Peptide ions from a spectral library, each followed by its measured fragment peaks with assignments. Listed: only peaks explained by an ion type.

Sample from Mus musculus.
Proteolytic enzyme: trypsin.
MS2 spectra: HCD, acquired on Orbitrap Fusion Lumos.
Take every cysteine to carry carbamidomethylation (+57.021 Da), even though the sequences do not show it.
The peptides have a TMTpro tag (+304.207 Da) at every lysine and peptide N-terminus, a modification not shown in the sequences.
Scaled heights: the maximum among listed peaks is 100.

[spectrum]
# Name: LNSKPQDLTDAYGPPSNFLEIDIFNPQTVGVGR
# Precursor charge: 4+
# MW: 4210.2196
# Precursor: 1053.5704
# Ion m/z,Relative,annotation
120.081,10,immonium F
232.141,19,y2
388.231,36,y4
396.188,13,int(PPSN)
526.343,38,b4^2
588.348,17,y6
696.410,29,b7^2
752.948,22,b8^2
813.457,84,y8
860.989,83,b10^2
896.511,83,b11^2
927.503,35,y9
978.036,65,b12^2
1006.553,100,b13^2
1051.679,16,b4
1074.570,67,y10
1187.653,18,y11
1204.146,18,b17^2
1302.673,30,y12
1544.806,19,y14
Confidence: 90%

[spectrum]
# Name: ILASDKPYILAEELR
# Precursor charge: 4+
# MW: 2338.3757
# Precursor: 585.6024
# Ion m/z,Relative,annotation
136.076,3,immonium Y
157.134,2,int(LA-CO)
158.092,2,y1-NH3
175.119,9,y1
185.129,3,int(LA)
201.087,3,int(AE)
203.066,3,int(SD)
233.129,26,int(PY-CO)
261.124,22,int(PY)
271.177,3,y2-NH3
288.203,15,y2
305.215,28,intact tag
330.129,2,int(AEE)
374.208,7,int(PYI)
390.304,5,a1
417.246,7,y3
418.299,29,b1
443.214,2,int(LAEE)
531.383,32,b2
546.289,14,y4
548.337,5,int(DK)
552.311,3,y9^2
602.421,17,b3
609.890,5,b6-H2O^2
617.326,41,y5
618.895,100,b6^2
635.369,6,int(SDK)
667.420,2,b7^2
671.444,2,b4-H2O
689.452,3,b4
693.428,2,int(KPY)
706.409,2,int(ASDK)
730.410,48,y6
748.953,24,b8^2
804.480,17,b5
843.494,26,y7
1006.557,13,y8
1103.610,17,y9
Confidence: 99%

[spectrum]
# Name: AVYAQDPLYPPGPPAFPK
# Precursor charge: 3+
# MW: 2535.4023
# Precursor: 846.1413
# Ion m/z,Relative,annotation
136.076,16,immonium Y
155.082,10,int(PG)
167.118,4,int(PP-CO)
183.149,12,int(PL-CO)
195.113,4,int(PP)
211.144,7,int(PL)
244.093,6,int(QD)
252.135,15,int(PPG)
266.150,5,int(PPA)
305.215,7,intact tag
315.130,5,int(AQD)
323.172,5,int(GPPA)
348.257,6,a1
349.187,6,int(PPGP)
376.252,29,b1
413.218,6,int(PPAF)
420.224,4,int(PGPPA)
447.326,4,a2
451.320,11,y1
475.321,38,b2
480.797,29,y6^2
517.278,7,int(PPGPPA)
548.374,84,y2
557.833,8,y8^2
567.294,9,int(PGPPAF)
606.360,100,y9^2
610.390,5,a3
638.385,44,b3
695.441,17,y3
709.422,34,b4
766.478,4,y4
809.484,4,a5
837.481,22,b5
863.535,17,y5
952.508,85,b6
960.587,17,y6
1017.607,12,y7
1049.564,5,b7
1114.660,10,y8
1134.648,6,a8
1162.644,19,b8
1211.713,14,y9
1297.713,5,a9
1325.701,4,b9
Confidence: 99%